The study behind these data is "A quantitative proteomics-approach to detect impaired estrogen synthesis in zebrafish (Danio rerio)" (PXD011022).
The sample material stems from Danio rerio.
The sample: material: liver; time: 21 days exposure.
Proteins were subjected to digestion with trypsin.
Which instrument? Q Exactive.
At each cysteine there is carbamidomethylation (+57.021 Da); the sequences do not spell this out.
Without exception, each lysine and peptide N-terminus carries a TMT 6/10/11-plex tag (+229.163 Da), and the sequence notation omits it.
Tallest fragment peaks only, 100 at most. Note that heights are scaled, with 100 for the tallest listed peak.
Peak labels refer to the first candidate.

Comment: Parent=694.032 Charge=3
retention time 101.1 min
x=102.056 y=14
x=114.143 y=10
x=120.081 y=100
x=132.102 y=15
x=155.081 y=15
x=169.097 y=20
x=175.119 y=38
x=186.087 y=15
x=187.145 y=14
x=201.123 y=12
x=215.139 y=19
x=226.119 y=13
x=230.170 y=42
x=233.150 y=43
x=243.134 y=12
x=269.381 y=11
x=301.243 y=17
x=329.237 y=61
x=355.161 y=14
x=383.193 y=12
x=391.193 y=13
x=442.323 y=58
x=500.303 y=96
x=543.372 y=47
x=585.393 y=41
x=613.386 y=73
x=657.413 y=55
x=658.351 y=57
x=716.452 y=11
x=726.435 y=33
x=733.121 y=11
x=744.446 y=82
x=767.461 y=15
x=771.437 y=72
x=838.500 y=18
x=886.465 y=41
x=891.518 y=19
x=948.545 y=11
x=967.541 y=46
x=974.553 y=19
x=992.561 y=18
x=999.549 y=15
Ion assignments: 132.102 [y1+ +L] | 233.150 [y2+ +T] | 329.237 [b1+ +V] | 442.323 [b2+ +L] | 543.372 [b3+ +T] | 657.413 [b4+ +N] | 744.446 [b5+ +S] | 891.518 [b6+ +F] | 992.561 [b7+ +T] | 215.139 [y2-H2O+] | 726.435 [b5-H2O+] | 974.553 [b7-H2O+] | 301.243 [a1+] | 716.452 [a5+] | 186.087 [int GQ] | 243.134 [int IE] | 102.056 [immonium E] | 120.081 [immonium F] | 230.170 [whole tag]
Leading candidate: VLTNSFTIGQEADIETL (prob. 90%)
Mods: only the fixed ones
Molecular formula: C89[13C]4H151N20[15N]O32
Matched intensity: 50%
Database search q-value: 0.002
Source protein: Fatty acid binding protein 1-B.1 (fabp1b.1, Q4VBT1)
Residues: 58-74
Organism: Danio rerio
Peptide ends: one end was not made by the enzyme